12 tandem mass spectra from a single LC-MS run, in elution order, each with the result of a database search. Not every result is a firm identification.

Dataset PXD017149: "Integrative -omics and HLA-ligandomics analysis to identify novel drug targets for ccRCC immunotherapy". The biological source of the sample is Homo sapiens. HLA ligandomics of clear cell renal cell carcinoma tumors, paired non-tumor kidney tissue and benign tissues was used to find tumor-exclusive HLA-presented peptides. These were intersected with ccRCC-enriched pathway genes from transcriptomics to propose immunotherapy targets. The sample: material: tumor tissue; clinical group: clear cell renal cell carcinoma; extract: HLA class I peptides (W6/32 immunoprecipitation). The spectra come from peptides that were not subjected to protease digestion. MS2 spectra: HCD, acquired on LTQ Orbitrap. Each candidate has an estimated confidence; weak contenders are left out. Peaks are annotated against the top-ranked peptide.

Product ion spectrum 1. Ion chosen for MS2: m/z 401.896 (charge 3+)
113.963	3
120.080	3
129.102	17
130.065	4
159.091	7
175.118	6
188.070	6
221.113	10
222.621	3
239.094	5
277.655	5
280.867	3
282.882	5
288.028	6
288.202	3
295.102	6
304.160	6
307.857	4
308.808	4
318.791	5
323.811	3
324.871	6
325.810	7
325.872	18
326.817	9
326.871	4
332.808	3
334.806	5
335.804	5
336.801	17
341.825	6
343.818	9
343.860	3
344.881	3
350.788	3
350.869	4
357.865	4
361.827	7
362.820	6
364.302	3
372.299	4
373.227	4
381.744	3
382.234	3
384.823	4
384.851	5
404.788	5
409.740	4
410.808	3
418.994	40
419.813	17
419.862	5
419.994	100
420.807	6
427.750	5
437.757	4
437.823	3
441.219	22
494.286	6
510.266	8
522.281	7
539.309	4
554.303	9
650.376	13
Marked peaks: y(1) +R at 175.118; y(2) +E at 304.160; y(3) +H at 441.219; y(3)²⁺ at 221.113; y(4) +L at 554.303; y(4)²⁺ at 277.655; b(4) at 522.281; b(5) +K at 650.376; b(6)²⁺ +L at 382.234; b(6)-H2O²⁺ at 373.227; a(4) at 494.286; imm F at 120.080
Rank 1: ARFFKLHER, confident, 99%
Molecular formula: C56H86N18O12; Bond coverage: 5 of 8; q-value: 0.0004; Protein: Coronin-1C (CORO1C, Q9ULV4); Protein positions: 333-341; Taxon: Homo sapiens; Precursor neutral mass: 1202.666 Da

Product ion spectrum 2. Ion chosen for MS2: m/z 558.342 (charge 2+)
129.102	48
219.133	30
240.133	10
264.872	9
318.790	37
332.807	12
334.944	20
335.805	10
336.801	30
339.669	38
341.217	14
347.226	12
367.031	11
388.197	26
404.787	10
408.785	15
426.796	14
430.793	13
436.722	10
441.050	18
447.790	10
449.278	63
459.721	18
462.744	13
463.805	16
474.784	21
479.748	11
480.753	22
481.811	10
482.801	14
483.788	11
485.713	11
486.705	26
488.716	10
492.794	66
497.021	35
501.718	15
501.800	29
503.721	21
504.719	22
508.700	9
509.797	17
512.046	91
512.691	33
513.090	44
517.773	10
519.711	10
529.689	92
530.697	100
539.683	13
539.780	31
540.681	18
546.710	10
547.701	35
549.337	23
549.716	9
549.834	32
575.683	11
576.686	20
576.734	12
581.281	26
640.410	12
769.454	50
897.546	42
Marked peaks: y(2) +SL at 219.133; y(3) +K at 347.226; b(5) at 640.410; b(6) +E at 769.454; b(7) +K at 897.546; b(7)²⁺ at 449.278; b(8)²⁺ +S at 492.794; b(8)-H2O²⁺ at 483.788; prec-H2O²⁺ at 549.337
Rank 1: KRLEIEKSL, probable, 95%
Molecular formula: C49H90N14O15; Bond coverage: 4 of 8; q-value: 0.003; Protein: Coiled-coil domain-containing protein 127 (CCDC127, Q96BQ5); Protein positions: 182-190; Taxon: Homo sapiens; Precursor neutral mass: 1114.669 Da

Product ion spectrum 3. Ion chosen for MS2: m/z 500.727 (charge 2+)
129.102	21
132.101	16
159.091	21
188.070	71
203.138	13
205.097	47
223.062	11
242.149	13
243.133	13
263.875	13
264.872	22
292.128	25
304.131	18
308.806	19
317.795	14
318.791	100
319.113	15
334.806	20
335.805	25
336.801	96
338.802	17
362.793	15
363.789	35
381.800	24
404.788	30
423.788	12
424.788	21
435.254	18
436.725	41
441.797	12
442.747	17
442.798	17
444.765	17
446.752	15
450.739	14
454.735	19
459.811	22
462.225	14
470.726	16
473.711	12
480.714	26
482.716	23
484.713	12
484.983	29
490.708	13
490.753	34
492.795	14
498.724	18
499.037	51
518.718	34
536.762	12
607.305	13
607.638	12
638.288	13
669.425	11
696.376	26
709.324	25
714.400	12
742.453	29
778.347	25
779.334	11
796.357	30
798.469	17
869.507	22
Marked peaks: y(1) +W at 205.097; y(2) +S at 292.128; b(6) at 638.288; b(7) +A at 709.324; b(8) +S at 796.357; b(8)-H2O at 778.347; b(8)-NH3 at 779.334; imm W at 159.091
Rank 1: GEHTVNASW, probable, 90%
Molecular formula: C43H61N13O15; Bond coverage: 3 of 8; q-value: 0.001; Protein: Pyroglutamyl-peptidase 1 (PGPEP1, Q9NXJ5); Protein positions: 17-25; Taxon: Homo sapiens; Precursor neutral mass: 999.439 Da

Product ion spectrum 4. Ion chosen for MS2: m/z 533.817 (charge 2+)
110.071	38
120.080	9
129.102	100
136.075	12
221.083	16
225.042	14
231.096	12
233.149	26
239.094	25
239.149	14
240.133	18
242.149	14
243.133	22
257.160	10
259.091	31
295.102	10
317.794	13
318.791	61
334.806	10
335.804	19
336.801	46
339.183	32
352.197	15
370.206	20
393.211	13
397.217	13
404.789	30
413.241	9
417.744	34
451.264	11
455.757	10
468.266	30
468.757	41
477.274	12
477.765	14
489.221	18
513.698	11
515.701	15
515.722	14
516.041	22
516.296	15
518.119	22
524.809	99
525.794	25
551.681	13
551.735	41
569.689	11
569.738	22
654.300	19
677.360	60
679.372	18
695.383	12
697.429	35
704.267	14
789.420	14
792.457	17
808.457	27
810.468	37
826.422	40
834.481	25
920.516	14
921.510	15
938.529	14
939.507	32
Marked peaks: y(2) +TL at 233.149; y(3) +H at 370.206; y(7) at 810.468; y(8) +Q at 938.529; b(2) +KQ at 257.160; b(6) at 697.429; b(7) +H at 834.481; b(7)²⁺ at 417.744; b(8)²⁺ +T at 468.266; y(3)-H2O at 352.197; y(4)-H2O at 451.264; y(6)-H2O at 679.372; y(7)-H2O at 792.457; y(8)-H2O at 920.516; b(2)-H2O at 239.149; b(2)-NH3 at 240.133; prec-H2O²⁺ at 524.809; imm H at 110.071
Rank 1: KQLEVVHTL, confident, 99%
Molecular formula: C48H83N13O14; Bond coverage: 5 of 8; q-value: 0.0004; Protein: E3 UFM1-protein ligase 1 (UFL1, O94874); Protein positions: 43-51; Taxon: Homo sapiens; Precursor neutral mass: 1065.619 Da

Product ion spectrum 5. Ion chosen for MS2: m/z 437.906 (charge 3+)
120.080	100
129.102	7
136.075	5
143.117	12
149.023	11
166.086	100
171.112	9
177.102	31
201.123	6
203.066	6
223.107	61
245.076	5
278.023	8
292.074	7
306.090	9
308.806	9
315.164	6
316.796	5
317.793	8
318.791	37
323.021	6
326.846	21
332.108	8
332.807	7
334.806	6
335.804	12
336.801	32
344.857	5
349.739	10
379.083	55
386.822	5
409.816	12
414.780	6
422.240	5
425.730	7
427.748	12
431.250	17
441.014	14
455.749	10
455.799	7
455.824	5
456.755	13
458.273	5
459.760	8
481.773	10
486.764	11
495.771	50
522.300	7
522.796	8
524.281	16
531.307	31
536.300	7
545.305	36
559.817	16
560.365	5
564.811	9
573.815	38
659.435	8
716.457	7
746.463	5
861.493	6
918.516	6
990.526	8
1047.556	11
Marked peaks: y(1) +F at 166.086; y(2) +G at 223.107; b(4) at 560.365; b(5) +V at 659.435; b(6) +S at 746.463; b(7) +D at 861.493; b(7)²⁺ at 431.250; b(8) +E at 990.526; b(8)²⁺ at 495.771; b(9)²⁺ +V at 545.305; b(10)²⁺ +G at 573.815; b(7)-H2O²⁺ at 422.240; b(8)-H2O²⁺ at 486.764; b(9)-H2O²⁺ at 536.300; b(10)-H2O²⁺ at 564.811; int SD at 203.066; int DE at 245.076; int SDE at 332.108; imm F at 120.080
Rank 1: KRFKVSDEVGF, confident, 99%
Molecular formula: C60H94N16O17; Bond coverage: 7 of 10; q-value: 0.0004; Protein: Phosphofurin acidic cluster sorting protein 1 (PACS1, Q6VY07); Protein positions: 339-349; Taxon: Homo sapiens; Precursor neutral mass: 1310.696 Da

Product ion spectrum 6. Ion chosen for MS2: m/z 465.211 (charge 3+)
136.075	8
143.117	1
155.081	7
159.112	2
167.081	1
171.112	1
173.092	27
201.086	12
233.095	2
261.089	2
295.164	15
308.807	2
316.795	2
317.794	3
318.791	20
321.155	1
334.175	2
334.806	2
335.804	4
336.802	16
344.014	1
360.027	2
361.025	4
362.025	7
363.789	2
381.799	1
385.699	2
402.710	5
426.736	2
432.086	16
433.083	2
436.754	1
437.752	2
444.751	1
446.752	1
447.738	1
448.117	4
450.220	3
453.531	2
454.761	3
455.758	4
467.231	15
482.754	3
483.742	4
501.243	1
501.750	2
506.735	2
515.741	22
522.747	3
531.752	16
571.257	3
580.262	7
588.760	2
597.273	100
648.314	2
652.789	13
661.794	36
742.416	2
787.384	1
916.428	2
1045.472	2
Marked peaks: y(3) +YRY at 501.243; y(4) +F at 648.314; y(5)²⁺ +R at 402.710; y(6)²⁺ +E at 467.231; y(7)²⁺ +E at 531.752; y(8)²⁺ +M at 597.273; y(9)²⁺ +E at 661.794; b(2) +AE at 201.086; y(2)-NH3 at 321.155; y(5)-NH3 at 787.384; y(6)-NH3 at 916.428; y(7)-NH3 at 1045.472; y(7)-H2O²⁺ at 522.747; y(8)-NH3²⁺ at 588.760; y(9)-H2O²⁺ at 652.789; a(2) at 173.092; int EM-CO at 233.095; int EM at 261.089; imm Y at 136.075
Rank 1: AEMEERFYRY, confident, 99%
Molecular formula: C62H88N16O19S; Bond coverage: 7 of 9; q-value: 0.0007; Protein: Chromodomain-helicase-DNA-binding protein 4 (CHD4, Q14839); Protein positions: 606-615; Taxon: Homo sapiens; Precursor neutral mass: 1392.611 Da

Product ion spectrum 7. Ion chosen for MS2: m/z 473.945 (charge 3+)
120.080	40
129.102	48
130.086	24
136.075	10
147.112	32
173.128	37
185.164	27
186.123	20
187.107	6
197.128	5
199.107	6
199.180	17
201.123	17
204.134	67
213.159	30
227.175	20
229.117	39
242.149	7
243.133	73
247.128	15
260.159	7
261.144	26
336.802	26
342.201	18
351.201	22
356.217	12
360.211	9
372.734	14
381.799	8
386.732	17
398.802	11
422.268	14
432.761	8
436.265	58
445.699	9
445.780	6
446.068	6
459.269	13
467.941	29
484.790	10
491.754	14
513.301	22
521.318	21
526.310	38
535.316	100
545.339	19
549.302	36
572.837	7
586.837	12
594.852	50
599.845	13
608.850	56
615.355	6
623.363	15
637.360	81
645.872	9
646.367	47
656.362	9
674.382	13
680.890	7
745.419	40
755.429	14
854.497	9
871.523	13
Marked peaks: y(1) +K at 147.112; y(2) +G at 204.134; y(3) +F at 351.201; y(5) +PT at 549.302; b(6)²⁺ at 386.732; b(7) +V at 871.523; b(7)²⁺ at 436.265; b(8)²⁺ +P at 484.790; b(9)²⁺ +T at 535.316; b(10)²⁺ +F at 608.850; b(11)²⁺ +G at 637.360; y(1)-H2O at 129.102; y(1)-NH3 at 130.086; y(2)-H2O at 186.123; y(2)-NH3 at 187.107; y(11)-H2O²⁺ at 623.363; b(5)-NH3 at 656.362; b(6)-NH3 at 755.429; b(7)-NH3 at 854.497; b(9)-H2O²⁺ at 526.310; b(10)-H2O²⁺ at 599.845; prec-H2O³⁺ at 467.941; int VP at 197.128; int PT at 199.107; imm F at 120.080
Rank 1: RRFVNVVPTFGK, confident, 99%
Molecular formula: C66H106N20O15; Bond coverage: 6 of 11; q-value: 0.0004; Protein: Ubiquitin-like FUBI-ribosomal protein eS30 fusion protein (FAU, P62861); Protein positions: 114-125; Taxon: Homo sapiens; Precursor neutral mass: 1418.813 Da

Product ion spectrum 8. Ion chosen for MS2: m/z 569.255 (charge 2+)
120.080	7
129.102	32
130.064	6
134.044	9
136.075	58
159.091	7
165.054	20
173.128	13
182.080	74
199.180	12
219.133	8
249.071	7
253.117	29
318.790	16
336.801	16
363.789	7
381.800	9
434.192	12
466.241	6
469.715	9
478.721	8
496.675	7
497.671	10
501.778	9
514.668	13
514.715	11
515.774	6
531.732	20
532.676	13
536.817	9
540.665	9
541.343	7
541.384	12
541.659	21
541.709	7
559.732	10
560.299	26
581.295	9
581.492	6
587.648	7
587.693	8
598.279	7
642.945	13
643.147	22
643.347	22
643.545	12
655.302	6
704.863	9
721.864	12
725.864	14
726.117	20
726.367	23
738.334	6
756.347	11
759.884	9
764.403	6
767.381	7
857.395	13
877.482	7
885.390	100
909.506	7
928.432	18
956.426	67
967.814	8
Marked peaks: y(1) +Y at 182.080; y(2) +A at 253.117; b(4) at 598.279; b(5) +G at 655.302; b(6) +T at 756.347; b(7) +E at 885.390; b(8) +A at 956.426; b(8)²⁺ at 478.721; b(6)-H2O at 738.334; b(7)-H2O²⁺ at 434.192; b(8)-H2O²⁺ at 469.715; a(7) at 857.395; a(8) at 928.432; imm F at 120.080; imm Y at 136.075
Rank 1: YRFMGTEAY, confident, 99%
Molecular formula: C52H72N12O15S; Bond coverage: 5 of 8; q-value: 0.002; Protein: Amino acid transporter heavy chain SLC3A1 (SLC3A1, Q07837); Protein positions: 378-386; Taxon: Homo sapiens; Precursor neutral mass: 1136.495 Da

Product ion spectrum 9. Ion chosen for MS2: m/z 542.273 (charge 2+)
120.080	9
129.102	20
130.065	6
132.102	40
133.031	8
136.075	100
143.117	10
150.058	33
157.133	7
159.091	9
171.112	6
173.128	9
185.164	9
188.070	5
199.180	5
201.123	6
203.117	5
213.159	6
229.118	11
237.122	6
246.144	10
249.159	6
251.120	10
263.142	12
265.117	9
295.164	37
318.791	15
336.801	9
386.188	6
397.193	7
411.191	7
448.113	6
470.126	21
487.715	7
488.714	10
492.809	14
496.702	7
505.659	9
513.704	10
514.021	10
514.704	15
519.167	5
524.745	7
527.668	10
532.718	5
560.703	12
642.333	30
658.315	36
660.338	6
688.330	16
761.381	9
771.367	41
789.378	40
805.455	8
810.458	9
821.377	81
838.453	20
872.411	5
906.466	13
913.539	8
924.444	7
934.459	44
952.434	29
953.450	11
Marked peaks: y(1) +I at 132.102; y(2) +Y at 295.164; b(6) at 688.330; b(7) +T at 789.378; b(8) +Y at 952.434; b(7)-H2O at 771.367; b(7)-H2O²⁺ at 386.188; a(6) at 660.338; a(7) at 761.381; a(8) at 924.444; imm Y at 136.075
Rank 1: KLDDCITYI, probable, 90%
Molecular formula: C48H78N10O16S; Bond coverage: 3 of 8; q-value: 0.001; Protein: Conserved oligomeric Golgi complex subunit 3 (COG3, Q96JB2); Protein positions: 228-236; Taxon: Homo sapiens; Precursor neutral mass: 1082.531 Da

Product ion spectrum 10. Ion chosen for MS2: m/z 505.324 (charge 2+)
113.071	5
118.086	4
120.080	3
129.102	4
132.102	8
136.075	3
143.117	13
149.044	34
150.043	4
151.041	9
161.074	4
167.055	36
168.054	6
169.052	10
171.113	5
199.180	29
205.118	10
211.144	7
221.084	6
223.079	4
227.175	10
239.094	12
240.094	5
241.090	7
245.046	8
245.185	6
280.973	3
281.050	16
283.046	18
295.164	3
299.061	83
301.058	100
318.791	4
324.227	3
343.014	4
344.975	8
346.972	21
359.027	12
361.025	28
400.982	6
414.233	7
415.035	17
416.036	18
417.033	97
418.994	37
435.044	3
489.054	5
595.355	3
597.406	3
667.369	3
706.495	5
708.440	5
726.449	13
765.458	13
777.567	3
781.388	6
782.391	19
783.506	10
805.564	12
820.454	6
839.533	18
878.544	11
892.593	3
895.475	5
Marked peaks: y(1) +L at 132.102; y(2) +L at 245.185; y(5) +RPV at 597.406; y(6) +E at 726.449; y(7) +L at 839.533; b(2) +GL at 171.113; b(7) at 765.458; b(8) +L at 878.544; y(2)-H2O at 227.175; y(6)-H2O at 708.440; a(2) at 143.117
Rank 1: GLLERPVLL, probable, 90%
Molecular formula: C47H84N12O12; Bond coverage: 5 of 8; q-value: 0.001; Protein: Ciliogenesis and planar polarity effector 2 (CPLANE2, Q9BU20); Protein positions: 38-46; Taxon: Homo sapiens; Precursor neutral mass: 1008.633 Da

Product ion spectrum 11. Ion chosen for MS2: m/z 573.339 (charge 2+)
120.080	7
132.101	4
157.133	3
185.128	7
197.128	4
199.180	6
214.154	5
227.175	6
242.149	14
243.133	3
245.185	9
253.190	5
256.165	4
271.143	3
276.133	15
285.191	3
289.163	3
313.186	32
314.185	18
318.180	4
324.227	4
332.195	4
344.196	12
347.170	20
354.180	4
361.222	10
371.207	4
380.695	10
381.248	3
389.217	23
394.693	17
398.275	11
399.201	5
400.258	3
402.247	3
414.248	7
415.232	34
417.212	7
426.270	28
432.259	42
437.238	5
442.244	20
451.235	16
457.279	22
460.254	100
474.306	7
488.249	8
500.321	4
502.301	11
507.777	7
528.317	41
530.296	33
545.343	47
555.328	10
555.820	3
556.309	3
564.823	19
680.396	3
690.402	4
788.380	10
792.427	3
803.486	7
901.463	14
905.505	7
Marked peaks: y(2) +IW at 318.180; b(2) +LQ at 242.149; b(3) +F at 389.217; b(4) +A at 460.254; b(3)-H2O at 371.207; b(4)-H2O at 442.244; b(5)-H2O at 555.328; b(5)-NH3 at 556.309; a(2) at 214.154; a(3) at 361.222; a(4) at 432.259; prec-NH3²⁺ at 564.823; int LAA at 256.165; int FAL at 332.195; int QFA at 347.170; imm F at 120.080
Rank 1: LQFALLAAIW, unlikely, 15%; QLFALLAAIW, unlikely, 15%; something else, likely, 70%
Precursor neutral mass: 1144.663 Da

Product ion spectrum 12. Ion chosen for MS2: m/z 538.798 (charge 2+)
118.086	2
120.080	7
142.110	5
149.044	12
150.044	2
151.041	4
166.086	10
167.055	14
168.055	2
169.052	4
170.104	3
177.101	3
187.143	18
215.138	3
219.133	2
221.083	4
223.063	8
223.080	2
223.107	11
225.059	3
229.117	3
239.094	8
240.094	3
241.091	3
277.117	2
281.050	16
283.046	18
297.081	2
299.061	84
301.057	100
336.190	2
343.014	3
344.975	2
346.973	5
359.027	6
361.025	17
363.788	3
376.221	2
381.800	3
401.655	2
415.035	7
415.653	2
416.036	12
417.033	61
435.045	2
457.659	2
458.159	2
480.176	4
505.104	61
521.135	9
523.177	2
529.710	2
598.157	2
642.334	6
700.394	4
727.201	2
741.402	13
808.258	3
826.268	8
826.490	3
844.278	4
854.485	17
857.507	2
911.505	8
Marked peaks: y(1) +F at 166.086; y(2) +G at 223.107; y(3) +L at 336.190; b(5) at 642.334; b(6) +V at 741.402; b(7) +L at 854.485; b(8) +G at 911.505; a(7) at 826.490; imm F at 120.080
Rank 1: ARWVEVLGF, probable, 90%
Molecular formula: C52H77N13O12; Bond coverage: 4 of 8; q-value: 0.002; Protein: NACHT, LRR and PYD domains-containing protein 1 (NLRP1, Q9C000); Protein positions: 473-481; Taxon: Homo sapiens; Precursor neutral mass: 1075.581 Da